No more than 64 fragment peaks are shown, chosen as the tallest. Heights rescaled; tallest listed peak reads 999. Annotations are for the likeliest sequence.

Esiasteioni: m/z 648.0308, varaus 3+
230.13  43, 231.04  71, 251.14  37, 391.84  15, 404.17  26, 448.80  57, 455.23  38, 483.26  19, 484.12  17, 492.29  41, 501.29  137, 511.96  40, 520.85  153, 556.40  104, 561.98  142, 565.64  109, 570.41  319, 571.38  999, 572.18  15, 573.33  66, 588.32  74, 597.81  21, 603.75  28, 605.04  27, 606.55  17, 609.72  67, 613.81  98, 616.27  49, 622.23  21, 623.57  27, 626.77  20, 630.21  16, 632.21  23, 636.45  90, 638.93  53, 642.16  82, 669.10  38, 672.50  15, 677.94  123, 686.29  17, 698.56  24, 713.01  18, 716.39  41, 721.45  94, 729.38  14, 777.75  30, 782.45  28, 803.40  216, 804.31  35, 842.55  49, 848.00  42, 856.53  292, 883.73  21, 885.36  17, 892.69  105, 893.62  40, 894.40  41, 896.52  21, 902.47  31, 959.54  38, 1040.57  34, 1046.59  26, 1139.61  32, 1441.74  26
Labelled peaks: y2 at 231.04, b2²⁺ at 251.14, b6²⁺ at 448.80, b7²⁺ at 492.29, b2 at 501.29, b8²⁺ at 520.85, b12-H2O³⁺ or b12-NH3³⁺ at 565.64, b9²⁺ or a3 at 570.41, b12³⁺ or y3-NH3 at 571.38, y3 at 588.32, b10²⁺ at 613.81, precursor-H2O³⁺ at 642.16, b11²⁺ at 677.94, y4 at 716.39, y12²⁺ at 721.45, b5 at 782.45, y5 at 803.40, y5 13C at 804.31, b12²⁺ at 856.53, b6 at 896.52, y6 at 902.47, y7 at 959.54, b8 at 1040.57, y8 at 1046.59, b9 at 1139.61, y12 at 1441.74
Putative peptide: (+229.16)-RDPALNSGVSQK(+229.16)PD, 0.99
PTMs: a TMT 6/10/11-plex tag on the N-terminus and a TMT 6/10/11-plex tag on K12
Matched intensity: 69%
Backbone bonds with an ion: 9 of 13
Protein: DNA topoisomerase 2-alpha (TOP2A, P11388)
Measured neutral mass: 1941.071 Da
Stretches of unproven order: R1-D2, P3-L5, P13-D14

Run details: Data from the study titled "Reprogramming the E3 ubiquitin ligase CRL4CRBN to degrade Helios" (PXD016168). Material from Homo sapiens was analysed. The sample: run type: fraction series; strain: Jurkat; material: cells; health: T-cell acute lymphoblastic leukemia cell line; time: 4 hours; tmt channels: vehicle (DMSO) x3, ALV1 1 µM, ALV2 1 µM; fraction: 3. Digestion: trypsin. Tandem mass spectra were obtained on Orbitrap Fusion Lumos by means of CID fragmentation. Fragment tolerance: 0.5 m/z.